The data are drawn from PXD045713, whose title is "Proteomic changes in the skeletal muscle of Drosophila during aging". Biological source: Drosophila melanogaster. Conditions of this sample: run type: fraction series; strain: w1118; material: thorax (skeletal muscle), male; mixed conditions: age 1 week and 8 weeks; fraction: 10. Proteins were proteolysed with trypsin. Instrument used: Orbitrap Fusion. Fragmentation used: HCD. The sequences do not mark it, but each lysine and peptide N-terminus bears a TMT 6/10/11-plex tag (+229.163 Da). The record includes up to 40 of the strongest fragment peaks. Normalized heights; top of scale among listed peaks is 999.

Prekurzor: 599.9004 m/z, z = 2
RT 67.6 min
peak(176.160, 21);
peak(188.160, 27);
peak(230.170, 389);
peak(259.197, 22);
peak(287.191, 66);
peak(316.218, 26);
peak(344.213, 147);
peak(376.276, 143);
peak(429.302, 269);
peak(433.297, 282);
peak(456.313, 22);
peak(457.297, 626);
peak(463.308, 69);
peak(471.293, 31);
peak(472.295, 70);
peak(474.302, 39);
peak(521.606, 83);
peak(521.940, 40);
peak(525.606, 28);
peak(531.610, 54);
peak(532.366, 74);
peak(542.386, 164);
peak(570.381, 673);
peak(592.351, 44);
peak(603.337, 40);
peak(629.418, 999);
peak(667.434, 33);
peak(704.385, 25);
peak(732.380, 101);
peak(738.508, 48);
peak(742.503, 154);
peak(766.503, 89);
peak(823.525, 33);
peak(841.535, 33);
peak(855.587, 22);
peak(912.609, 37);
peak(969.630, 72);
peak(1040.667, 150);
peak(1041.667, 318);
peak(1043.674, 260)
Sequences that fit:
#1 GGLLPVGK [99%]
Mods: only the fixed ones
Precursor error: +1.0 ppm
Bond coverage: 7 of 7
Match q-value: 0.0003
Labelled peaks:
376.276 y1 +K
433.297 y2 +G
532.366 y3 +V
629.418 y4 +P
742.503 y5 +L
855.587 y6 +L
912.609 y7 +G
287.191 b1 +G
344.213 b2 +G
457.297 b3 +L
570.381 b4 +L
667.434 b5 +P
766.503 b6 +V
823.525 b7 +G
259.197 a1
316.218 a2
429.302 a3
542.386 a4
738.508 a6
230.170 tag ion